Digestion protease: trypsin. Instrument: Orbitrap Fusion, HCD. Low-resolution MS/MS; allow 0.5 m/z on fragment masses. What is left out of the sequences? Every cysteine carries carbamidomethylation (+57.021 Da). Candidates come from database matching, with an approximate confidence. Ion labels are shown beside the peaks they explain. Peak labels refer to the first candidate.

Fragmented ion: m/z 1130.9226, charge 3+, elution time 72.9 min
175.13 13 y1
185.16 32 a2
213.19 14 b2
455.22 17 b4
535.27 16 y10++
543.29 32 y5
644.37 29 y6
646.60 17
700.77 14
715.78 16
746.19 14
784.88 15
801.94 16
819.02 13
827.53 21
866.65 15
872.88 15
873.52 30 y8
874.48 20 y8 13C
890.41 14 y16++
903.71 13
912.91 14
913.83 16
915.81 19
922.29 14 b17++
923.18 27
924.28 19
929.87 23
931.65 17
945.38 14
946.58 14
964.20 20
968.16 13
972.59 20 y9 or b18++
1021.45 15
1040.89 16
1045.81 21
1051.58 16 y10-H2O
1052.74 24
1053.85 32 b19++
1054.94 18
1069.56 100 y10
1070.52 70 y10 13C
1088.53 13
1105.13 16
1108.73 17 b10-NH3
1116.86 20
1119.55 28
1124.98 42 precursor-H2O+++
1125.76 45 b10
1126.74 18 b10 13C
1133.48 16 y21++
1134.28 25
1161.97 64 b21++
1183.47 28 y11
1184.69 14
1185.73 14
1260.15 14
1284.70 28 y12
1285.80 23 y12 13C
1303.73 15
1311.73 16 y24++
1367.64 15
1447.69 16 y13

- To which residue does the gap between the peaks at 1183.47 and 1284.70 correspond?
  Measured gap 101.23 versus residue mass 101.05: a match to threonine (T).

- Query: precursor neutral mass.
  3389.746 Da [(m/z − 1.00728) × 3].

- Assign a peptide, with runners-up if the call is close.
  VILESVKDKLPGSVFTETYTNPVNDTPEAAR (firm, 99%)

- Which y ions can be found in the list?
  y1, y5, y6, y8, y10, y11, y12, y13, y16, y21 and y24.

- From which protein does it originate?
  ABC transporter substrate-binding protein (KEC54_01460, A0AAX3WHR3), residues 404 to 434 (shared; other genes: 2).

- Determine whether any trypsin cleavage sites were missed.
  The missed-cleavage count is 2, with no cut after K7 and K9.

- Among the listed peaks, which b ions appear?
  b2, b4, b10, b17, b19 and b21.